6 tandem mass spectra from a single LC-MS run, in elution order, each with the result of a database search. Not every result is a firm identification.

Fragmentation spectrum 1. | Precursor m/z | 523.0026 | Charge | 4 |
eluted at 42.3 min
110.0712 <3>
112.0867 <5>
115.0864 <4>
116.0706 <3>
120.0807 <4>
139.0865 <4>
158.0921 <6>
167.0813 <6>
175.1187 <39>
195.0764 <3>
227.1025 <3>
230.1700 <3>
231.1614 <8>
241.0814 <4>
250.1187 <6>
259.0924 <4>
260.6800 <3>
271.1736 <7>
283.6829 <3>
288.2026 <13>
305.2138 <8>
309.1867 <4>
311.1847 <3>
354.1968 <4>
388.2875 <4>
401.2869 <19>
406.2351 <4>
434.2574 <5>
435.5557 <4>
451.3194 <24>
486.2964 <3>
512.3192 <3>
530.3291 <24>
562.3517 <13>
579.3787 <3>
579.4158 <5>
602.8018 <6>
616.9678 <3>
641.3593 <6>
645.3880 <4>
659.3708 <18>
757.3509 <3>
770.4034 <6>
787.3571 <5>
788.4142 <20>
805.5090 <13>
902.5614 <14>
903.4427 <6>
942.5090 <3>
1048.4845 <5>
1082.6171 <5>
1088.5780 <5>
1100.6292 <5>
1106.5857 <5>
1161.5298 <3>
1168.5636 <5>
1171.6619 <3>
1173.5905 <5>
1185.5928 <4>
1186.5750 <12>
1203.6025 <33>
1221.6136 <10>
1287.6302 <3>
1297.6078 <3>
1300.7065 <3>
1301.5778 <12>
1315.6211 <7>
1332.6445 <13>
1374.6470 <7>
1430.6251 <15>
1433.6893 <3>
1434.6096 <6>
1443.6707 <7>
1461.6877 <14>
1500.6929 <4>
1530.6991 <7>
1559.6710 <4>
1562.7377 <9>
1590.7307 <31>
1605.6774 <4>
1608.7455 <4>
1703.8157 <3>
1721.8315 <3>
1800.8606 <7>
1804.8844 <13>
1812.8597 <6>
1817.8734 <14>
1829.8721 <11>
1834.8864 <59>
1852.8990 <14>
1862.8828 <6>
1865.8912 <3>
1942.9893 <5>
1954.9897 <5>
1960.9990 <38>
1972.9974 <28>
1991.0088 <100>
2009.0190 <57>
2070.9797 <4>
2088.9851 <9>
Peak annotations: y1 = 175.12 | b8-98 = 1203.60 | b11-98 = 1590.73 | y4 = 530.33 | y6 = 788.41 | y3 = 401.29 | y5 = 659.37 | b9 = 1430.63 | b10-98 = 1461.69 | y2 = 288.20 | b9-98 = 1332.64 | b8 = 1301.58 | precursor = 2088.99 | b1^2+ = 231.16 | cleaved tag = 305.21 | y12-98 = 1443.67 | y13-98 = 1530.70 | y11 = 1374.65 | y2-17 = 271.17 | y7 = 903.44 | y6-18 = 770.40 | y1-17 = 158.09 | y5-18 = 641.36 | b7-98 = 1088.58 | imm R-17 = 112.09 | b10 = 1559.67 | b3-98^2+ = 309.19 | y9 = 1161.53 | b12-98 = 1703.82 | y4-18 = 512.32
Best candidate: [TMTpro]-RSS[Phospho]GREEDEEELLR
Conf.: 0.85
Not ruled out: [TMTpro]-RS[Phospho]SGREEDEEELLR, 0.15
Too few site-determining ions to place the modification firmly.

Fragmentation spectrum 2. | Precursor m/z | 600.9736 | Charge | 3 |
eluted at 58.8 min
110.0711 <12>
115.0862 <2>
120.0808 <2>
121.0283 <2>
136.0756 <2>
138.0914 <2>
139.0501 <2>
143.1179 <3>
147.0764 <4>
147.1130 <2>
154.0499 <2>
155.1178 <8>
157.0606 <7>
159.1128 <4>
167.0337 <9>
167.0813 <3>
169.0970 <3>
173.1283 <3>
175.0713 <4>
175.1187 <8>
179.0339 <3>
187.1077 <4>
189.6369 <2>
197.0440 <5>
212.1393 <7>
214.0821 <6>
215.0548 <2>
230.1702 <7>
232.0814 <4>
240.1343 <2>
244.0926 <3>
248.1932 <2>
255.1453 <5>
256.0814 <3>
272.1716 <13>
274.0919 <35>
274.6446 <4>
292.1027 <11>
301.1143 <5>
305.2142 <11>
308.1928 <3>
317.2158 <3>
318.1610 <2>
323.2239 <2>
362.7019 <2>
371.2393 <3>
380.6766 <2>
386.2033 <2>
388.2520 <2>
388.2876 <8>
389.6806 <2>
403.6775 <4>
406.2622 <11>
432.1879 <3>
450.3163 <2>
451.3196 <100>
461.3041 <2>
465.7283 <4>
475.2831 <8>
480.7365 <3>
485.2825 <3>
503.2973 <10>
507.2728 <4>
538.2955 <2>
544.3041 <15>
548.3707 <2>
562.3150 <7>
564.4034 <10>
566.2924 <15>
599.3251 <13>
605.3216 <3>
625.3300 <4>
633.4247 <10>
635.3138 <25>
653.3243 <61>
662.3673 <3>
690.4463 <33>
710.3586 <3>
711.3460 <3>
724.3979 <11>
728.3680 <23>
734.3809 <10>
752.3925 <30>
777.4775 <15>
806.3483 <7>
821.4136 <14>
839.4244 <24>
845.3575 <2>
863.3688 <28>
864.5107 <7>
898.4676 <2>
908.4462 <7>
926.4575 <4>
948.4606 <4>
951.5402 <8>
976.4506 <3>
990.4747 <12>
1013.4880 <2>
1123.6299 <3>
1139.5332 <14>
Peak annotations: y1 = 451.32 | b3 = 653.32 | y4-98 = 690.45 | b4 = 752.39 | b3-18 = 635.31 | b5 = 839.42 | b2 = 566.29 | y5-98 = 777.48 | b9-98 = 1139.53 | b5-18 = 821.41 | a4 = 724.40 | cleaved tag = 305.21 | b1 = 406.26 | y2 = 564.40 | y3-98 = 633.42 | b4-18 = 734.38 | y7-98 = 951.54 | b6-18 = 908.45 | y6-98 = 864.51 | SS-18 internal = 157.06 | SS internal = 175.07 | a3 = 625.33 | SS-28 internal = 147.08 | b6 = 926.46 | SV internal = 187.11 | SV-28 internal = 159.11 | y3-98^2+ = 317.22 | SV-18 internal = 169.10 | a6 = 898.47 | b7 = 1013.49 | y4-17^2+ = 386.20 | a2 = 538.30
Best candidate: [TMTpro]-TC[Carbamidomethyl]SVSSSGS[Phospho]IK[TMTpro]
Conf.: 0.99

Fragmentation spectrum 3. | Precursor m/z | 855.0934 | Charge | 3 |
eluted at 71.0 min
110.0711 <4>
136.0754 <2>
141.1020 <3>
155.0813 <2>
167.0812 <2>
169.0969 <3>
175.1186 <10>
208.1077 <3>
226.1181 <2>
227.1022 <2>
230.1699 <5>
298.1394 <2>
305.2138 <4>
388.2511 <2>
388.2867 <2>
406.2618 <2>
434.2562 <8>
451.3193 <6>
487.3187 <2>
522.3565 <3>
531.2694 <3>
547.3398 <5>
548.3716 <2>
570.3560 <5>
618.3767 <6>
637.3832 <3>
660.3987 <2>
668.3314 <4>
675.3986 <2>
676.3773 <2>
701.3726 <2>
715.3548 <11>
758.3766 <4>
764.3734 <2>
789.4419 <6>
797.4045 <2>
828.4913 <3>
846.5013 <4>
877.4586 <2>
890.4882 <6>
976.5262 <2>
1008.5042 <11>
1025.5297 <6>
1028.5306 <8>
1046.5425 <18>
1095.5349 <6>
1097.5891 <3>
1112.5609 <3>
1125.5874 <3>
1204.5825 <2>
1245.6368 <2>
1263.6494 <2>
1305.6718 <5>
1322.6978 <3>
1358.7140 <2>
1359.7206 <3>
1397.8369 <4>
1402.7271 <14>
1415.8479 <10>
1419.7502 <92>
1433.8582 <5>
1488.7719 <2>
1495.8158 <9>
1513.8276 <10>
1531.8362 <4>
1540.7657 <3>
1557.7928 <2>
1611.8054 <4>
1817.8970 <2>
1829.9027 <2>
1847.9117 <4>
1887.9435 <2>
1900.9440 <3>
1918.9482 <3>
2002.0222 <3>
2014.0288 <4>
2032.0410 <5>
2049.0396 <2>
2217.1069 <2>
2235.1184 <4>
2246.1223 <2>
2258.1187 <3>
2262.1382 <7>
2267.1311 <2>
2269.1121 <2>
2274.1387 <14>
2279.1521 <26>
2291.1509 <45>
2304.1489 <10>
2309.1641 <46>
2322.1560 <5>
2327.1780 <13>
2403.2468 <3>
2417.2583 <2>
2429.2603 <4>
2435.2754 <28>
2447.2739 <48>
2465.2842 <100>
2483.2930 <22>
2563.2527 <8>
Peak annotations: y13 = 1419.75 | b8-98 = 1046.54 | y13-17 = 1402.73 | y9-17 = 1008.50 | y6 = 715.35 | y1 = 175.12 | b1 = 434.26 | precursor = 2563.25 | b6 = 890.49 | y9 = 1025.53 | b5 = 789.44 | b3 = 618.38 | y10-17 = 1095.53 | y12-17 = 1305.67 | b2 = 547.34 | cleaved tag = 305.21 | y18-98 = 1847.91 | y10 = 1112.56 | y12 = 1322.70 | y4 = 531.27 | y19-98 = 1918.95 | b4 = 675.40 | y14-98 = 1488.77 | y13-18^2+ = 701.37 | a1 = 406.26
Best candidate: [TMTpro]-ELAGNTSS[Phospho]PPLSPGRPSPMQR
Conf.: 0.85
Not ruled out: [TMTpro]-ELAGNTS[Phospho]SPPLSPGRPSPMQR, 0.15
Too few site-determining ions to place the modification firmly.

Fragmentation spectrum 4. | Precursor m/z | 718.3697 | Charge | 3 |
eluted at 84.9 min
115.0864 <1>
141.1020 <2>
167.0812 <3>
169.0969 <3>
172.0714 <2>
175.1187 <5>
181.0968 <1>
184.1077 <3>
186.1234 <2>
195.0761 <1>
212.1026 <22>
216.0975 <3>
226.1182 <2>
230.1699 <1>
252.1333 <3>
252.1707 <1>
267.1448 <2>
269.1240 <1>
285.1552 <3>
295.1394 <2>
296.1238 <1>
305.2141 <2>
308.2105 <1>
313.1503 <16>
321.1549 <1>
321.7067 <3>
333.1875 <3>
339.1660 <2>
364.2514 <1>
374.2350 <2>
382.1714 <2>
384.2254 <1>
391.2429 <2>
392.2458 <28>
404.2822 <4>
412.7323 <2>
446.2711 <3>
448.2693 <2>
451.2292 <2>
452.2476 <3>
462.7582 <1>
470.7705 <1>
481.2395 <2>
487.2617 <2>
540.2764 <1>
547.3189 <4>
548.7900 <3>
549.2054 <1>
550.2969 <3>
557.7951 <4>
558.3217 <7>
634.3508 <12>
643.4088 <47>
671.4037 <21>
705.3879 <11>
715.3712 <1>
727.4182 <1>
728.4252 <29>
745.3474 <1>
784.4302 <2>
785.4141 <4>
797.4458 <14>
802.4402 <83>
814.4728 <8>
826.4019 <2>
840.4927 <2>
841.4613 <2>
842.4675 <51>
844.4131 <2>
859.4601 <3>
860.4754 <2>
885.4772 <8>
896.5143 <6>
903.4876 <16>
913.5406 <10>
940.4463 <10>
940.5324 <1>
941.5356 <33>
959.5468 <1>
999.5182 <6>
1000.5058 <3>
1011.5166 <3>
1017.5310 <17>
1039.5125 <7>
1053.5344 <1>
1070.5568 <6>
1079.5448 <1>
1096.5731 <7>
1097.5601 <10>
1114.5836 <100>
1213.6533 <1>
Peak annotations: y11 = 1114.58 | y8 = 802.44 | b6-98 = 842.47 | b7-98 = 941.54 | b5-98 = 728.43 | b1 = 392.25 | PN internal = 212.10 | b4-98 = 671.40 | y10 = 1017.53 | y9 = 903.49 | PNT internal = 313.15 | y6 = 634.35 | y7 = 705.39 | y11-17 = 1097.56 | b6 = 940.45 | y9-18 = 885.48 | b3-98 = 558.32 | b7 = 1039.51 | y11-18 = 1096.57 | y10-18 = 999.52 | y1 = 175.12 | y11^2+ = 557.80 | y5 = 547.32 | y8-17 = 785.41 | NT internal = 216.10 | y11-18^2+ = 548.79 | LGN internal = 285.16 | a7 = 1011.52 | PA internal = 169.10 | y3 = 333.19 | y9^2+ = 452.25 | y10-17 = 1000.51 | PN-28 internal = 184.11 | y4 = 446.27 | b5 = 826.40 | PA-28 internal = 141.10 | GN internal = 172.07 | PNTPA internal = 481.24 | PNT-18 internal = 295.14 | y8-18 = 784.43 | cleaved tag = 305.21 | LGNV internal = 384.23 | a1 = 364.25 | y12 = 1213.65 | PS[Phospho]LGN internal = 549.21
Best candidate: [TMTpro]-SPS[Phospho]LGNVPNTPASTISAR
Conf.: 0.95

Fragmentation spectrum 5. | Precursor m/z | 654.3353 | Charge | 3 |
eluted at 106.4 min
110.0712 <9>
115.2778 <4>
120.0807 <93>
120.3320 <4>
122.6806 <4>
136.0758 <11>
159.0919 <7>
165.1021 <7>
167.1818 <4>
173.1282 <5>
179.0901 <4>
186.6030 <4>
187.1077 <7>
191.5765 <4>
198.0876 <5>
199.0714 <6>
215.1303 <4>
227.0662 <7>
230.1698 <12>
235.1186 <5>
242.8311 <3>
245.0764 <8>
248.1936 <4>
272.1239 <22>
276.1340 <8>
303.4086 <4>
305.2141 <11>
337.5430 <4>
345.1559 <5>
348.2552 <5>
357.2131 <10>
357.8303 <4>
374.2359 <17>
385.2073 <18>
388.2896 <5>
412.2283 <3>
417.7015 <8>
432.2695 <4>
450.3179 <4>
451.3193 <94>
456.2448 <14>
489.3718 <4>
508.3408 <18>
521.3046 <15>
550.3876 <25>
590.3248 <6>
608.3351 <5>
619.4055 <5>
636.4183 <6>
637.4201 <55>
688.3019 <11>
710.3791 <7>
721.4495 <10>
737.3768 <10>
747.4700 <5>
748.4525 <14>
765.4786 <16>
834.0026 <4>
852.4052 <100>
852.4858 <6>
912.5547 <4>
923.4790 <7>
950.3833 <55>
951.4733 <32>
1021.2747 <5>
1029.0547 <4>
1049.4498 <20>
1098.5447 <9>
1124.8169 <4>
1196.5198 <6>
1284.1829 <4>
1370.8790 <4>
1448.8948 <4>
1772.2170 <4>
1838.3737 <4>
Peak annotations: b5-98 = 852.41 | y1 = 451.32 | imm F = 120.08 | y3 = 637.42 | b5 = 950.38 | b6-98 = 951.47 | y2 = 550.39 | b6 = 1049.45 | y4-18^2+ = 374.24 | y4 = 765.48 | b2-98 = 521.30 | y4-17 = 748.45 | cleaved tag = 305.21 | b3-18 = 688.30 | b4-98 = 737.38 | b7-98 = 1098.54 | FQ internal = 276.13 | ED internal = 245.08 | ED-18 internal = 227.07 | SV internal = 187.11 | b7 = 1196.52 | b3-98 = 608.34 | y3-18 = 619.41 | y4-18 = 747.47 | y5 = 912.55
Best candidate: [TMTpro]-S[Phospho]FSEDVFQSVK[TMTpro]
Conf.: 0.98

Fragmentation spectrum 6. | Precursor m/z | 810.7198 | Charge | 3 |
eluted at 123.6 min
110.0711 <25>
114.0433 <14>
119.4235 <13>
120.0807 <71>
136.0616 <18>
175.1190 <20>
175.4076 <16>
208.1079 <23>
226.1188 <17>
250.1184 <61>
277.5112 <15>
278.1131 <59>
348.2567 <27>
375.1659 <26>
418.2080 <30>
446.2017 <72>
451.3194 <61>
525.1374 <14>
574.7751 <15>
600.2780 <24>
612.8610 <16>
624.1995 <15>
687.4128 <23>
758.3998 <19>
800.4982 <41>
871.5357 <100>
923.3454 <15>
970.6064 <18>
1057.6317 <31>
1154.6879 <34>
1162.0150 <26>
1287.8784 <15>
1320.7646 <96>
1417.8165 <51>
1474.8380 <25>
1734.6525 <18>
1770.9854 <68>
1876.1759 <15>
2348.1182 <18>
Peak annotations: y8 = 871.54 | y13-98 = 1320.76 | y19-98 = 1770.99 | y14-98 = 1417.82 | y7 = 800.50 | y11 = 1154.69 | y10 = 1057.63 | y15-98 = 1474.84 | y6 = 687.41 | y1 = 175.12 | y14^2+ = 758.40 | y9 = 970.61 | APG internal = 226.12
Best candidate: [Acetyl]-SS[Phospho]PPAPGAAGPPS[Phospho]PSVALTNLALR
Conf.: 0.65
Not ruled out: [Acetyl]-S[Phospho]SPPAPGAAGPPS[Phospho]PSVALTNLALR, 0.25
Too few site-determining ions to place the modification firmly.

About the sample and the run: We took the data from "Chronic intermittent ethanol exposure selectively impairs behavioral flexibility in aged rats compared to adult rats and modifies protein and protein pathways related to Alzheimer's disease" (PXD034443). Species sampled: Rattus norvegicus. Proteins were cut into peptides with trypsin. Acquisition was done on Q Exactive HF.